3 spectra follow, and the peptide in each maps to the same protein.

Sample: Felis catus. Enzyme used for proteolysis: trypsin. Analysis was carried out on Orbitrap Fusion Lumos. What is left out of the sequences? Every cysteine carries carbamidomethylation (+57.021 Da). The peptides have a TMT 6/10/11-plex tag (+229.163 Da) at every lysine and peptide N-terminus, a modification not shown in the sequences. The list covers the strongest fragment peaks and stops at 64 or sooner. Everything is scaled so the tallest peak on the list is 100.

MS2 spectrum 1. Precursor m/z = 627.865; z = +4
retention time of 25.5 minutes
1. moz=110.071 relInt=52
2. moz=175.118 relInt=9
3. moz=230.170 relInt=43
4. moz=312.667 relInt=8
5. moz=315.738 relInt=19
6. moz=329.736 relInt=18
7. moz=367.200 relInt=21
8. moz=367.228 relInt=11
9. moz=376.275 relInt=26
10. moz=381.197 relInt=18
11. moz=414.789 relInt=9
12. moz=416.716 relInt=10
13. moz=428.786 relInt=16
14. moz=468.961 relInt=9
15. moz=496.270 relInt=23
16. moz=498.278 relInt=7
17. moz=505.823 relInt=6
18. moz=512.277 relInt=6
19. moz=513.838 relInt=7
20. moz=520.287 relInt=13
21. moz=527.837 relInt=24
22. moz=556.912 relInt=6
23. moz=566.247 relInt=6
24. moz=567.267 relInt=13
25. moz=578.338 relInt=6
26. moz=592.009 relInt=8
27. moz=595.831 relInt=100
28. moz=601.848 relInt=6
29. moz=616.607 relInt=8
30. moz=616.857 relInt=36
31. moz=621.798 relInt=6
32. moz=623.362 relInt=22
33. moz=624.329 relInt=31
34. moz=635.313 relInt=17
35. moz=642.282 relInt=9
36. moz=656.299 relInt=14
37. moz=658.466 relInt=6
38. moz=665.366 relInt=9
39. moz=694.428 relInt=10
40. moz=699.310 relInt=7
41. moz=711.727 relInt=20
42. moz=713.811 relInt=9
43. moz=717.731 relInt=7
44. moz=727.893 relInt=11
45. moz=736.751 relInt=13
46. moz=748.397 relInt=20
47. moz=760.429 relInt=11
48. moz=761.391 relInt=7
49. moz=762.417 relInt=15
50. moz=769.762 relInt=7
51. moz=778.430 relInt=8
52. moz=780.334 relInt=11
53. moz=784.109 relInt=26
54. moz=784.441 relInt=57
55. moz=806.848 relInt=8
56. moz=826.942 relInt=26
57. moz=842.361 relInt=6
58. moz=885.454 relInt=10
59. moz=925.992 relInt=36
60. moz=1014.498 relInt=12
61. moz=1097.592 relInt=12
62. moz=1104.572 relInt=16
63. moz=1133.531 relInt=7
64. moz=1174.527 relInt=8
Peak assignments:
376.275: y1
578.338: y3
665.366: y4
762.417: y5
1104.572: y9
727.893: y12^2
826.942: y14^2
925.992: y16^2
736.751: y17^3
658.466: b2
329.736: b2^2
428.786: b4^2
527.837: b6^2
468.961: b9^3
711.727: b17^3
694.428: b9-NH3^2
623.362: precursor-H2O^4
230.170: intact tag
Candidate: AKPTPTPPRPSGTPSSDK 99%

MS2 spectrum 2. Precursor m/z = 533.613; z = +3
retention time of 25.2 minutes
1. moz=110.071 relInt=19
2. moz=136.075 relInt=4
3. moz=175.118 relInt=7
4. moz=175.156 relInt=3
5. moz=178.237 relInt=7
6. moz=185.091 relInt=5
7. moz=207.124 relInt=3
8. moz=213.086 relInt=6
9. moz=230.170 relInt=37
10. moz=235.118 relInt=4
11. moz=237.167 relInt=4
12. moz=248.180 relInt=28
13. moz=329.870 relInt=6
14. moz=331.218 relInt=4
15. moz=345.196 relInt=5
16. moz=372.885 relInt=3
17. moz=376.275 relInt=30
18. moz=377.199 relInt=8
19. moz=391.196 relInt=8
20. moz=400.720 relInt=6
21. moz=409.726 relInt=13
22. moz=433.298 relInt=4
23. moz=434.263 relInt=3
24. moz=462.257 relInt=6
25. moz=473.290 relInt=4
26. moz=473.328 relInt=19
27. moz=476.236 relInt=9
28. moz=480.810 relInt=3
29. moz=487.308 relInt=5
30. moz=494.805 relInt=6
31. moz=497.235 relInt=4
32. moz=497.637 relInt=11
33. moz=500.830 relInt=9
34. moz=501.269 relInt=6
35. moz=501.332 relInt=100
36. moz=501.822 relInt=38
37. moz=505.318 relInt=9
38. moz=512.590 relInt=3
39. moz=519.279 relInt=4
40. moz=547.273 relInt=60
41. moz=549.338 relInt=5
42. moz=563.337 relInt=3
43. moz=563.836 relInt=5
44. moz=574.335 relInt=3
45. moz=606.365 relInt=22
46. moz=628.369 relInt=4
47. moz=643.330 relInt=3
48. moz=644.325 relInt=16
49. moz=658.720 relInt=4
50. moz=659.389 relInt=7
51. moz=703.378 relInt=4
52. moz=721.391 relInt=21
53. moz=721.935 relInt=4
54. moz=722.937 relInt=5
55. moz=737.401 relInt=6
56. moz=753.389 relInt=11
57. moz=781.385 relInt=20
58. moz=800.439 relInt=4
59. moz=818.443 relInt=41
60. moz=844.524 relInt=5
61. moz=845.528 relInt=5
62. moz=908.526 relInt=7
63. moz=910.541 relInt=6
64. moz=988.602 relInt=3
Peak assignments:
376.275: y1
505.318: y2
606.365: y3
721.391: y4
818.443: y5
409.726: y5^2
345.196: b1
476.236: b2
547.273: b3
644.325: b4
781.385: b5
391.196: b5^2
497.235: b7^2
487.308: y2-H2O
703.378: y4-H2O
800.439: y5-H2O
400.720: y5-H2O^2
519.279: a3
753.389: a5
185.091: internal PD-CO
207.124: internal PH-CO
213.086: internal PD
235.118: internal PH
110.071: imm(H)
230.170: intact tag
Candidate: DMAPHPDTEK 99%

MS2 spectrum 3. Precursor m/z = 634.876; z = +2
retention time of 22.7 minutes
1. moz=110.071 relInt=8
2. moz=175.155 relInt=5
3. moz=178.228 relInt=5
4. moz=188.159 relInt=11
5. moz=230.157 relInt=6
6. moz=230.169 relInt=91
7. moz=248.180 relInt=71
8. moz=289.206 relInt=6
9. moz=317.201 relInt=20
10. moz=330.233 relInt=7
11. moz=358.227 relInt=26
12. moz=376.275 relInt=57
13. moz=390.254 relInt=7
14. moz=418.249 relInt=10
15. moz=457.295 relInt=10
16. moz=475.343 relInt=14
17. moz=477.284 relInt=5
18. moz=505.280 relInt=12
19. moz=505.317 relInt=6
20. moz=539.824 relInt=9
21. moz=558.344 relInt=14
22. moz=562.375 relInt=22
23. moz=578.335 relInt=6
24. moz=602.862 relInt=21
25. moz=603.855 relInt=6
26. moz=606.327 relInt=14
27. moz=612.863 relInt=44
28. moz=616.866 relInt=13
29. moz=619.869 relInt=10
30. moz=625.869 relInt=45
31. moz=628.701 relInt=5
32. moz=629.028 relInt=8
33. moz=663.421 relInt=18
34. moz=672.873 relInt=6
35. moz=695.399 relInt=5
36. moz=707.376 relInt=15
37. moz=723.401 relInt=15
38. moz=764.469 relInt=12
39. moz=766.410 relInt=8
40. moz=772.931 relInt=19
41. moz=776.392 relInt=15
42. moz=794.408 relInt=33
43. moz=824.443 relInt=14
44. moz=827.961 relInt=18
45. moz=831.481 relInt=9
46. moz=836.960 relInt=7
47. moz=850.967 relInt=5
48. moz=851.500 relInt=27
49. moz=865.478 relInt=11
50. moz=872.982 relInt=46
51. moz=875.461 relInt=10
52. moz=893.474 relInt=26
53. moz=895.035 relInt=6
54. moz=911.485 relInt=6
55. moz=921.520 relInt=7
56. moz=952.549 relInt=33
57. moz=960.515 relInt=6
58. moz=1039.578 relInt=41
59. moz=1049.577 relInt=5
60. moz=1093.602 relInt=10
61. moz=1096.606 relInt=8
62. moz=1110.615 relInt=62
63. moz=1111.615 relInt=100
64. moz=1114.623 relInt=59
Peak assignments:
376.275: y1
475.343: y2
562.375: y3
663.421: y4
764.469: y5
851.500: y6
952.549: y7
317.201: b1
418.249: b2
505.280: b3
606.327: b4
707.376: b5
794.408: b6
893.474: b7
776.392: b6-H2O
875.461: b7-H2O
289.206: a1
390.254: a2
477.284: a3
578.335: a4
766.410: a6
865.478: a7
625.869: precursor-H2O^2
230.169: intact tag
Candidate: STSTTSVK 99%

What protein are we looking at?
Microtubule-associated protein (MAP4, A0ABI8AQJ9).